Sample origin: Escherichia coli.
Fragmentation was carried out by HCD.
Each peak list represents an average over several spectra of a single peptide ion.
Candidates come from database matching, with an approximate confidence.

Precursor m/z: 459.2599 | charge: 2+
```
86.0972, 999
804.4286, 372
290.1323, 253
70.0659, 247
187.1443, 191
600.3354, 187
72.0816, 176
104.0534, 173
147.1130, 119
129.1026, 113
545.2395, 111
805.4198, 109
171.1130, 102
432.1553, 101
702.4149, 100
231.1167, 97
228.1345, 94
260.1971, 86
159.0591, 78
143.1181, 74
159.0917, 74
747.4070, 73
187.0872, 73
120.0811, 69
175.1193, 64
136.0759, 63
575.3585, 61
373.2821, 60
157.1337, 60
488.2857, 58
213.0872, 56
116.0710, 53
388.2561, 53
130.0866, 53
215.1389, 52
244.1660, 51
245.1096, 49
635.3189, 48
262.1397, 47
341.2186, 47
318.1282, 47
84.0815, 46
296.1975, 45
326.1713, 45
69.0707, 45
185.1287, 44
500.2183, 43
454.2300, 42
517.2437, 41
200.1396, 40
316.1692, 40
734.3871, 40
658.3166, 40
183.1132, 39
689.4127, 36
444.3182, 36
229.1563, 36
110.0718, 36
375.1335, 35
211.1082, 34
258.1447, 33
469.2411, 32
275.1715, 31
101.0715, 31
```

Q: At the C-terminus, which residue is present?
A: Lysine (K)

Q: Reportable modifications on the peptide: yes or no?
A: No reportable modification.

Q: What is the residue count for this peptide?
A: 9 amino acid residues.

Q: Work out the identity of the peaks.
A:
m/z 147.1130: y1 +K
m/z 260.1971: y2 +L
m/z 373.2821: y3 +L
m/z 444.3182: y4 +A
m/z 575.3585: y5 +M
m/z 747.4070: y7 +GD
m/z 804.4286: y8 +G
m/z 171.1130: b2 +IG
m/z 228.1345: b3 +G
m/z 545.2395: b6 +DMA
m/z 129.1026: y1-H2O
m/z 130.0866: y1-NH3
m/z 143.1181: a2
m/z 200.1396: a3
m/z 517.2437: a6
m/z 157.1337: internal AL-CO
m/z 185.1287: internal AL
m/z 316.1692: internal MAL
m/z 375.1335: internal GDMA
m/z 84.0815: K-NH3 immonium
m/z 86.0972: L/I immonium
m/z 104.0534: M immonium
m/z 805.4198: y8 iso1

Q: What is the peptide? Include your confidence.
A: IGGDMALLK [0.99]

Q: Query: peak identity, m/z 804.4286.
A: Identity of m/z 804.4286: y8 - the last 8 residues (GGDMALLK), charge 1+.